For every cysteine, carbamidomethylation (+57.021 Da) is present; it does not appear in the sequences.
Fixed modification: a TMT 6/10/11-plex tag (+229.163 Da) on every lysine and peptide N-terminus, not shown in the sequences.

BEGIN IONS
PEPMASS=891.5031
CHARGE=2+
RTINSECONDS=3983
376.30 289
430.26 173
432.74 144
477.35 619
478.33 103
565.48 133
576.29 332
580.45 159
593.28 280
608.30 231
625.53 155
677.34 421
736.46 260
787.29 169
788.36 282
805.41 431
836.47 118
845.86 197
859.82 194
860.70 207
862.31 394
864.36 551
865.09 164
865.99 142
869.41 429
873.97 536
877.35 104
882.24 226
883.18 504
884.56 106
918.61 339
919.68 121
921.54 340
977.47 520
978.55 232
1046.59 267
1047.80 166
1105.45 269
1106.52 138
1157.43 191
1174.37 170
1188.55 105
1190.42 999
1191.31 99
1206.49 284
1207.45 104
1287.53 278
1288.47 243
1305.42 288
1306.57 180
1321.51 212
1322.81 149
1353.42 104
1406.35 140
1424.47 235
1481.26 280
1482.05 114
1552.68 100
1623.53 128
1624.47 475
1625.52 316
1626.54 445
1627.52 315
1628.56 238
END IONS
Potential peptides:
1) ACFQQIQTVTK	99%
PTMs: only the fixed ones; Formula: C73[13C]8H134N18[15N]2O22S; Monoisotopic mass: 1780.9911 Da; Mass error: +0.3 ppm; Intensity explained: 38%; Cleavages seen: 8 of 10; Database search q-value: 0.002; Neutral mass: 1780.992 Da
Fragment annotation: 376.30 -> y1, 477.35 -> y2, 576.29 -> y3, 677.34 -> y4, 805.41 -> y5, 918.61 -> y6, 1046.59 -> y7, 608.30 -> b3, 864.36 -> b5, 977.47 -> b6, 1105.45 -> b7, 1206.49 -> b8, 788.36 -> y5-NH3, 1188.55 -> b8-H2O, 1287.53 -> b9-H2O, 882.24 -> prec-H2O++, 478.33 -> y2 13C, 919.68 -> y6 13C, 978.55 -> b6 13C, 1106.52 -> b7 13C, 1207.45 -> b8 13C, 1288.47 -> b9-H2O 13C

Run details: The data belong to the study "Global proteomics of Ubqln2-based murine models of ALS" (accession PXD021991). The study covers Homo sapiens and Mus musculus. Urea lysis, reduction/alkylation, methanol-chloroform precipitation, LysC/trypsin digestion, TMT10-plex labelling, basic-pH reversed-phase fractionation (12 fractions), nanoLC C18 with SPS-MS3 on an Orbitrap Fusion. Experimental condition: material: hippocampus; tmt channels: Ubqln2 knockout and wild type littermates mixed; method: TMT10-plex SPS-MS3, Orbitrap Fusion; fraction: 2. Enzyme used for proteolysis: trypsin. Fragmentation method: CID. MS2 resolution: low (0.5 m/z tolerance).